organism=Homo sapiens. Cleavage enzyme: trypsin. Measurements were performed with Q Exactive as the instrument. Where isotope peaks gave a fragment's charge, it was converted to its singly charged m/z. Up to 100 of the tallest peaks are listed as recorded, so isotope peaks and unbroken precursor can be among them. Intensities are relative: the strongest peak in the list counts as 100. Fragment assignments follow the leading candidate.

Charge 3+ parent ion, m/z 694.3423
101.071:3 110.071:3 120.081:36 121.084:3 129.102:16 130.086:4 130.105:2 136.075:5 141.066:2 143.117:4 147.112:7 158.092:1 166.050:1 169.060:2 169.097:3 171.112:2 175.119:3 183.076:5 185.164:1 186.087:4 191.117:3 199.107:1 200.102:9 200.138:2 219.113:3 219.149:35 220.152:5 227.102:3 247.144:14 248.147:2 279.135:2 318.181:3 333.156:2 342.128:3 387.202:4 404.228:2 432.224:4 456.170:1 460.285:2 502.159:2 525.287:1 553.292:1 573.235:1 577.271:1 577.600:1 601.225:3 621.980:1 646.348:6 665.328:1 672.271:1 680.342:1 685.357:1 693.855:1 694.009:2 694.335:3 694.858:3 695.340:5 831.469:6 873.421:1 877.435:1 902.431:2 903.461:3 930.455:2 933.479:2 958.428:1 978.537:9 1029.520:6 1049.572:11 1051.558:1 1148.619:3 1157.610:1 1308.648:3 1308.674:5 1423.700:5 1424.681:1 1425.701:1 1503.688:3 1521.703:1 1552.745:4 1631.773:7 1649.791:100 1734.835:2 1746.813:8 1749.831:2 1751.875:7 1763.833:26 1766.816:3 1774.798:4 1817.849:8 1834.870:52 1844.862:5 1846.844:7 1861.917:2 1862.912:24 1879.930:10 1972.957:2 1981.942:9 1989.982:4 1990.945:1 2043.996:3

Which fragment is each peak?
1649.791 (y15) | 1834.870 (y17) | 120.081 (imm. F) | 219.149 (a2) | 1763.833 (y16) | 129.102 (y1-H2O) | 247.144 (b2) | 1049.572 (y10) | 978.537 (y9) | 1981.942 (y18) | 1746.813 (y16-NH3) | 1817.849 (y17-NH3) | 147.112 (y1) | 1631.773 (y15-H2O) | 646.348 (y6) | 831.469 (y8) | 1423.700 (y13) | 220.152 (a2 13C) | 1308.674 (y12) | 432.224 (b4) | 130.086 (y1-NH3) | 1552.745 (y14) | 143.117 (int VA-CO) | 186.087 (int AN) | 219.113 (int FA) | 121.084 (imm. F 13C) | 601.225 (int PEDC[+57.0215]V) | 318.181 (b3) | 342.128 (int PED) | 191.117 (int FA-CO) | 227.102 (int PE) | 248.147 (b2 13C) | 460.285 (y4) | 502.159 (int PEDC[+57.0215]) | 171.112 (int VA) | 404.228 (a4) | 200.138 (int AK) | 333.156 (int FAN) | 130.105 (y1-H2O 13C) | 158.092 (int AN-CO) | 199.107 (int PE-CO) | 525.287 (y10^2) | 456.170 (int NPED) | 873.421 (y16-H2O^2)

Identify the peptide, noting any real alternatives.
VFANPEDC[+57.0215]VAFGKGENAKK, secure, 99%